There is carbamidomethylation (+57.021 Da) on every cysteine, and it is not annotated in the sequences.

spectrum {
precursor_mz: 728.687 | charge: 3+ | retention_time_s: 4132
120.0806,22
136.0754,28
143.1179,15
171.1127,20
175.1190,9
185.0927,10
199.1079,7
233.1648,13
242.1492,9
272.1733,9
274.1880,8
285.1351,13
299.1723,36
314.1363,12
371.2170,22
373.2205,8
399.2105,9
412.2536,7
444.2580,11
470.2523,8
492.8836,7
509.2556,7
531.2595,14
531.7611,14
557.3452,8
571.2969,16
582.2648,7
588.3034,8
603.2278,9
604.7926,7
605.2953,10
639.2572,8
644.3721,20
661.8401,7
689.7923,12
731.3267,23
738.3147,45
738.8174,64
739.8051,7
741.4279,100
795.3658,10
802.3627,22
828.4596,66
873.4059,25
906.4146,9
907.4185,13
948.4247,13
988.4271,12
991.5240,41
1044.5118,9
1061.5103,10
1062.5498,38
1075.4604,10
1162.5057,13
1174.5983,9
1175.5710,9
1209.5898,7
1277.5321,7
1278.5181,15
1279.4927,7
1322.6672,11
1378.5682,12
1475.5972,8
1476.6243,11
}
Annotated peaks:
  175.1190 y1+ +R
  272.1733 y2+ +P
  373.2205 y3+ +T
  444.2580 y4+ +A
  557.3452 y5+ +L
  644.3721 y6+ +S
  741.4279 y7+ +P
  371.2170 y7++
  828.4596 y8+ +S
  991.5240 y9+ +Y
  1062.5498 y10+ +A
  1209.5898 y11+ +M(+15.99)
  605.2953 y11++
  171.1127 b2+ +GL
  299.1723 b3+ +Q
  412.2536 b4+ +I
  143.1179 a2+
  185.0927 internal SP
  199.1079 internal TP
  242.1492 internal LQ
  136.0754 imm Y
Peptide: GLQISTCNTM(+15.99)AYSPSLATPR (99%)
Modified residues: oxidation on M10
Matched intensity: 46%
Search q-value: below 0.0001
Source protein: Alveolin domain containing intermediate filament IMC14 (ALV9, A0A125YGR4)
Location: 585-604

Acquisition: Origin (species): Toxoplasma gondii ME49. Conditions of this sample: strain: ME49; extract: in-gel tryptic digest. Protease for the digest: trypsin. Measurements were performed with Orbitrap Eclipse as the instrument.